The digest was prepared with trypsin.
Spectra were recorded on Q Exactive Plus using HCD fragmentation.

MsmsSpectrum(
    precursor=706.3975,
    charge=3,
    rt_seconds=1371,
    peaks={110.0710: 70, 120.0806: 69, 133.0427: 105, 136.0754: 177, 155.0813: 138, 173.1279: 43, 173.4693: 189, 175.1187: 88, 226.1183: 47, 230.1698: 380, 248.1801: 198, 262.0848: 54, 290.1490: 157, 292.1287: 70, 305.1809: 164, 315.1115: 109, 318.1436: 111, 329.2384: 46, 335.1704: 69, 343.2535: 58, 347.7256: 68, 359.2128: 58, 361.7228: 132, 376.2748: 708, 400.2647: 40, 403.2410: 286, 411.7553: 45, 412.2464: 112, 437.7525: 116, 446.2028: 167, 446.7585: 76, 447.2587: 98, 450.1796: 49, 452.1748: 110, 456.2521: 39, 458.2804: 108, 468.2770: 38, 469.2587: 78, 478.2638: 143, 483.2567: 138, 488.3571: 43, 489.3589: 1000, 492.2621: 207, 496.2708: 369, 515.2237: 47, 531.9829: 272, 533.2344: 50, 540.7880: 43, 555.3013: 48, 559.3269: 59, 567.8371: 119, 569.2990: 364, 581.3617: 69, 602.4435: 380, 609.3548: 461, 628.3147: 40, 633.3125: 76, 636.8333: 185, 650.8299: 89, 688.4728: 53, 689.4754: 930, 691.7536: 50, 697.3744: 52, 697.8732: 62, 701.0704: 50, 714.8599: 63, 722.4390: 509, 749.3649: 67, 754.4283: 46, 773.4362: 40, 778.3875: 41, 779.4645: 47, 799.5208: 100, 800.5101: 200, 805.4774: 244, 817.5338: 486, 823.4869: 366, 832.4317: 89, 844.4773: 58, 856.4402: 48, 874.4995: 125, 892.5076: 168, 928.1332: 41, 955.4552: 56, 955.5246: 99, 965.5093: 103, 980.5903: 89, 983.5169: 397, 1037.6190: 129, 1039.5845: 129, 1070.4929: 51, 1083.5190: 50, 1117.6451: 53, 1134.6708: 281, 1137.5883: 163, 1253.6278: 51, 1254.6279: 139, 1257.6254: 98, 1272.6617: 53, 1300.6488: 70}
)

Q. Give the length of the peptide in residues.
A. Number of residues: 14.

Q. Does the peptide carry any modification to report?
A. Yes, it carries a TMT 6/10/11-plex tag on the N-terminus, carbamidomethylation on C6 and a TMT 6/10/11-plex tag on K14.

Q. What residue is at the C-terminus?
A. Residue: lysine (K).

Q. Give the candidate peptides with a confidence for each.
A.
1. [+229.1629]-EHLLTC[+57.0215]PGYQSILK[+229.1629] (0.99)

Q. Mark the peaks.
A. immonium H 110.0710, immonium C(cam) 133.0427, immonium Y 136.0754, int(PG) 155.0813, cleaved tag 230.1698, int(TC[+57.0215]) 262.0848, int(YQ) 292.1287, b3++ 305.1809, int(C[+57.0215]PG) 315.1115, int(PGY) 318.1436, b1 359.2128, b4++ 361.7228, y1 376.2748, y5-H2O++ 400.2647, b5-H2O++ 403.2410, b5++ 412.2464, int(PGYQ) 446.2028, a2 468.2770, b2-H2O 478.2638, b6-H2O++ 483.2567, y2 489.3589, b6++ 492.2621, b2 496.2708, int(PGYQS) 533.2344, b7++ 540.7880, y8-NH3++ 559.3269, y8++ 567.8371, b8++ 569.2990, a3 581.3617, y3 602.4435, b3 609.3548, b9++ 650.8299, y4 689.4754, b10++ 714.8599, b4 722.4390, b11-H2O++ 749.3649, y5-H2O 799.5208, y5-NH3 800.5101, b5-H2O 805.4774, y5 817.5338, b5 823.4869, a6 955.5246, b6-H2O 965.5093, y6 980.5903, b6 983.5169, y7 1037.6190, y8-NH3 1117.6451, y8 1134.6708, b8 1137.5883, a9 1272.6617, b9 1300.6488

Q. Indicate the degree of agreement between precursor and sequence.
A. theoretical_mz=706.3992; error=-2.3 ppm.

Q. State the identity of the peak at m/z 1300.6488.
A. Ion: b9. m/z: 1300.6488. Corresponds to the first 9 residues (EHLLTCPGY), charge 1+.

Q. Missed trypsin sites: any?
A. Missed sites: 0.

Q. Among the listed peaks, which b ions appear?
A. b1, b2, b3, b4, b5, b6, b7, b8, b9 and b10.